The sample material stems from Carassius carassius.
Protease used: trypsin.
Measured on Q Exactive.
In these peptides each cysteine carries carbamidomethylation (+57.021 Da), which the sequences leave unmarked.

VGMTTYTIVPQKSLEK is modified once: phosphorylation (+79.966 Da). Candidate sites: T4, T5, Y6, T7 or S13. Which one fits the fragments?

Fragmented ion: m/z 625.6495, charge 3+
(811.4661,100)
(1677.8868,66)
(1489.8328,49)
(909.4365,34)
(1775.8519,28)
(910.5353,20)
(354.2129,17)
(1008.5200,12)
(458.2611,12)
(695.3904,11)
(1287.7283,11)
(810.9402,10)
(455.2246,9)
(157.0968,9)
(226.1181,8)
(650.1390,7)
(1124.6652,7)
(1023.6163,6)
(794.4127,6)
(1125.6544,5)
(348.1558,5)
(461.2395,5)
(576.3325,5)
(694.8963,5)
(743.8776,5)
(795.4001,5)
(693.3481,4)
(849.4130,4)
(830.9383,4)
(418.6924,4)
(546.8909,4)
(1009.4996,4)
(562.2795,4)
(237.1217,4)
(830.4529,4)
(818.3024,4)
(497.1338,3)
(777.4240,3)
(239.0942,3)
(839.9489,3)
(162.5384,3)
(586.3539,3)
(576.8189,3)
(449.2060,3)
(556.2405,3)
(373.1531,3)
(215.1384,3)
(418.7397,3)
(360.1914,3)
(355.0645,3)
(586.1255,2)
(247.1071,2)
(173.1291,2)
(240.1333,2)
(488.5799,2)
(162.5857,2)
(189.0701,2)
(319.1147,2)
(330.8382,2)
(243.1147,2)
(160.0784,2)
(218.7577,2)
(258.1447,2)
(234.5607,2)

The modification is on S13: VGMTTYTIVPQKS(ph)LEK. Checked against y7 2+ at 455.2246, y7 at 909.4365 and y8 at 1008.5200: S13 fits, no fit for T7. Fits S13, not Y6: y7 2+ at 455.2246, y7 at 909.4365 and y8 at 1008.5200. A modification at S13 accounts for y7 2+ at 455.2246, y7 at 909.4365 and y8 at 1008.5200, whereas one at T5 does not.

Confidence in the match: confident, 99%
Explained peaks:
* 157.0968 = b2
* 189.0701 = GM internal
* 215.1384 = TI internal
* 226.1181 = PQ internal
* 258.1447 = y2-H2O
* 354.2129 = PQK internal
* 455.2246 = y7 2+
* 458.2611 = y4-H3PO4
* 556.2405 = y4
* 586.3539 = y5-H3PO4
* 693.3481 = y11 2+
* 694.8963 = y12-H3PO4 2+
* 743.8776 = y12 2+
* 794.4127 = y13 2+
* 810.9402 = y14-H3PO4 2+
* 811.4661 = y7-H3PO4
* 849.4130 = b8-H2O
* 909.4365 = y7
* 910.5353 = y8-H3PO4
* 1008.5200 = y8
* 1023.6163 = y9-H3PO4
* 1124.6652 = y10-H3PO4
* 1287.7283 = y11-H3PO4
* 1489.8328 = y13-H3PO4
* 1677.8868 = y15-H3PO4
* 1775.8519 = y15